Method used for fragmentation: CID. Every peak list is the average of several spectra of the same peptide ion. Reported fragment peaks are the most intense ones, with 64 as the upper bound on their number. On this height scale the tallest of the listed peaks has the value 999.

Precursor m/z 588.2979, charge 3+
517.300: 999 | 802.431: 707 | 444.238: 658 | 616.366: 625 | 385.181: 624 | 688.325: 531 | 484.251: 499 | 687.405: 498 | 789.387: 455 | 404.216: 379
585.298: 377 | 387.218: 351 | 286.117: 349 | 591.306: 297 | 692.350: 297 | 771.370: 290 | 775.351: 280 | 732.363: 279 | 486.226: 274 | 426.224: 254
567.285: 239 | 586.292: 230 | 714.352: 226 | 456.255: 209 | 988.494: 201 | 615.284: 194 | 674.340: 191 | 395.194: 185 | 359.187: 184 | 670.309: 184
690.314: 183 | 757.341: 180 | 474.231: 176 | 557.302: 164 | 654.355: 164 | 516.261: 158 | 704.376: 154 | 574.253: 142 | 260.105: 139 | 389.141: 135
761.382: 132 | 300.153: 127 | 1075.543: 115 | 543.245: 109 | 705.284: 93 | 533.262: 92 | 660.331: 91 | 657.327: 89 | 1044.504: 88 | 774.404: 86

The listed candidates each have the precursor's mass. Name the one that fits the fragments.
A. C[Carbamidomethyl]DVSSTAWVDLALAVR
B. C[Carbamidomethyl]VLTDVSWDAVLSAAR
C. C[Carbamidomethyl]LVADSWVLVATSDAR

B
Matched b and y ions stand at 0 for A, 11 for B and 3 for C.

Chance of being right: 0.99
Peaks accounted for: 260.105 -> b2; 389.141 -> internal SWD; 404.216 -> y4; 474.231 -> b4; 517.300 -> y5; 616.366 -> y6; 660.331 -> a6; 670.309 -> b6-18; 687.405 -> y7; 688.325 -> b6; 757.341 -> b7-18; 775.351 -> b7; 802.431 -> y8; 988.494 -> y9; 1075.543 -> y10